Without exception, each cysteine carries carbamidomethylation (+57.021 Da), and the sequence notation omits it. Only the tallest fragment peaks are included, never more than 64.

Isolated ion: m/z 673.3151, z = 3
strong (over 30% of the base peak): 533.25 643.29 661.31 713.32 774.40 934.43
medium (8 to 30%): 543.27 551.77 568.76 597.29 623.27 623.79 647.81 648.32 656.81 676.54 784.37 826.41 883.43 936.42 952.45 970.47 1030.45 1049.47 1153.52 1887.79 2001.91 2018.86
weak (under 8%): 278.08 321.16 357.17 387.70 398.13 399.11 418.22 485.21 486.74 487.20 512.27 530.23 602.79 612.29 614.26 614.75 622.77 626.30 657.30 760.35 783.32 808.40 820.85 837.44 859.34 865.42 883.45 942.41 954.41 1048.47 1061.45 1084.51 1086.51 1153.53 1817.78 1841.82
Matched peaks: {"y4": 418.22, "y5 +D": 533.25, "y6 +Q": 661.31, "y7 +L": 774.40, "y7(2+)": 387.70, "y8 +C": 934.43, "y9 +N": 1048.47, "y16": 1817.78, "b4": 485.21, "b6 +LD": 713.32, "b6(2+)": 357.17, "b7 +L": 826.41, "b8 +G": 883.43, "b9 +S": 970.47, "b10 +N": 1084.51, "b11(2+) +C": 622.77, "b17(2+)": 936.42, "y9-H2O": 1030.45, "b7-H2O": 808.40, "b8-H2O": 865.42, "b9-H2O": 952.45, "b11-NH3(2+)": 614.26}
Call: SLM[+15.9949]HLDLGSNCLQDDGVK
Estimated probability: 99%
Chemical formula: C82H136N24O31S2; Monoisotopic mass: 2016.9245 Da; Share of listed intensity explained: 58%; Backbone bonds with an ion: 12 of 17; Protein match: NLR family pyrin domain containing 14 (NLRP14, A0A3Q1LRH3); Organism: Bos taurus; Residues whose order the peaks leave open: S1-L2, M3-H4, L5-D6, D15-V17

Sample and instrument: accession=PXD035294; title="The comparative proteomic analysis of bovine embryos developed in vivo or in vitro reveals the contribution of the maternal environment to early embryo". The analysed material came from Bos taurus. Sample details: material: pool of 4 embryos; time: 8-12 cell stage. Peptides were produced with trypsin as the protease. The instrument used was timsTOF.